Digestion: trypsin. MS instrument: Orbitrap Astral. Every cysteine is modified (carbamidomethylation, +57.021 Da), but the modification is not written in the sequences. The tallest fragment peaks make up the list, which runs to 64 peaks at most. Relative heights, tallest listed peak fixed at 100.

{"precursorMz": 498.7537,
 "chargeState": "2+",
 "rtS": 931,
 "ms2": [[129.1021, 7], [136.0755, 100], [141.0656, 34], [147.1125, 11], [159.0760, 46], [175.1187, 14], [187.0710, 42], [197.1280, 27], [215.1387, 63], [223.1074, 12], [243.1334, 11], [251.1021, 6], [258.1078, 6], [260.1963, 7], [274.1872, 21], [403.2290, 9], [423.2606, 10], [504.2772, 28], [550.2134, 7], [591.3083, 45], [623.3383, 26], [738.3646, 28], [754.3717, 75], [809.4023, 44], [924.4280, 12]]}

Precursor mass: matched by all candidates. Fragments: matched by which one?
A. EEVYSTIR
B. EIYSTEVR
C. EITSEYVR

B = EIYSTEVR. The b and y ion matches total 1 for A, 7 for B and 4 for C.

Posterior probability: 0.99
Assignments: 136.0755 Imm-Y, 754.3717 y6, 215.1387 a2, 591.3083 y5, 504.2772 y4, 274.1872 y2, 175.1187 y1, 223.1074 internal YS-CO, 243.1334 b2, 403.2290 y3, 251.1021 internal YS